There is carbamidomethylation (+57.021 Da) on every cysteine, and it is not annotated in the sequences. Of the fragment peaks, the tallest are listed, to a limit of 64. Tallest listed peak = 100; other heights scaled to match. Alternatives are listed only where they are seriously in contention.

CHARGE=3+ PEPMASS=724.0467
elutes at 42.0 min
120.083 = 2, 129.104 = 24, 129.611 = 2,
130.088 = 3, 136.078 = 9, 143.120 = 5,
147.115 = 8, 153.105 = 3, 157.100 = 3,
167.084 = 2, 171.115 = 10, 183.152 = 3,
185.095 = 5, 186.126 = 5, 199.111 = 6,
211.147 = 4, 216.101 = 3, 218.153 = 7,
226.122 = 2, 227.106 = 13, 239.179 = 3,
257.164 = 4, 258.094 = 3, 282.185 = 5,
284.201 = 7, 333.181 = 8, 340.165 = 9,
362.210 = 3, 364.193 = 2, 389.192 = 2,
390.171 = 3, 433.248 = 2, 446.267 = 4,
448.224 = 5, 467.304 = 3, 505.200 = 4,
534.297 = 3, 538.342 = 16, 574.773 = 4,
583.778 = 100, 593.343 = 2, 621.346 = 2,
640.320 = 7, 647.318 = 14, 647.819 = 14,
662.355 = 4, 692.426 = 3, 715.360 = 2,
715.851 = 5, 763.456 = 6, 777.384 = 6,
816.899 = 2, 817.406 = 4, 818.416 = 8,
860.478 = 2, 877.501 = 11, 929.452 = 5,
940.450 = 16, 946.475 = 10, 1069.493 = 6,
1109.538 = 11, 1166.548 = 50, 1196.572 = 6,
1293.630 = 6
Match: AGKPLAPGANPSYQD[Dehydrated]GAFLGEK
Estimated probability: 85%
Also possible: something unlisted (15%)
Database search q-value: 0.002
Peaks accounted for:
120.083 = 2 <imm(F)>, 129.104 = 24 <y1-H2O>, 129.611 = 2 <?>,
130.088 = 3 <y1-NH3>, 136.078 = 9 <imm(Y)>, 143.120 = 5 <?>,
147.115 = 8 <y1>, 153.105 = 3 <?>, 157.100 = 3 <?>,
167.084 = 2 <?>, 171.115 = 10 <?>, 183.152 = 3 <?>,
185.095 = 5 <?>, 186.126 = 5 <?>, 199.111 = 6 <?>,
211.147 = 4 <?>, 216.101 = 3 <?>, 218.153 = 7 <?>,
226.122 = 2 <int APG>, 227.106 = 13 <?>, 239.179 = 3 <?>,
257.164 = 4 <b3>, 258.094 = 3 <?>, 282.185 = 5 <int PLA>,
284.201 = 7 <?>, 333.181 = 8 <y3>, 340.165 = 9 <int PGAN>,
362.210 = 3 <?>, 364.193 = 2 <?>, 389.192 = 2 <?>,
390.171 = 3 <?>, 433.248 = 2 <?>, 446.267 = 4 <y4>,
448.224 = 5 <?>, 467.304 = 3 <b5>, 505.200 = 4 <?>,
534.297 = 3 <?>, 538.342 = 16 <b6>, 574.773 = 4 <?>,
583.778 = 100 <?>, 593.343 = 2 <y5>, 621.346 = 2 <?>,
640.320 = 7 <?>, 647.318 = 14 <y12++>, 647.819 = 14 <y12++ iso1>,
662.355 = 4 <?>, 692.426 = 3 <?>, 715.360 = 2 <?>,
715.851 = 5 <?>, 763.456 = 6 <b9>, 777.384 = 6 <?>,
816.899 = 2 <y16++>, 817.406 = 4 <y16++ iso1>, 818.416 = 8 <y8>,
860.478 = 2 <b10-NH3>, 877.501 = 11 <b10>, 929.452 = 5 <y9-NH3>,
940.450 = 16 <?>, 946.475 = 10 <y9>, 1069.493 = 6 <?>,
1109.538 = 11 <y10>, 1166.548 = 50 <?>, 1196.572 = 6 <y11>,
1293.630 = 6 <y12>

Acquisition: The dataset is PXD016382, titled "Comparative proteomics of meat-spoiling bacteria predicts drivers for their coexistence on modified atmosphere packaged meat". Sample details: material: bacterial cells; medium: meat simulation medium; time: exponential growth phase. The peptides result from digestion with trypsin. MS instrument: Q Exactive HF-X | fragmentation: HCD.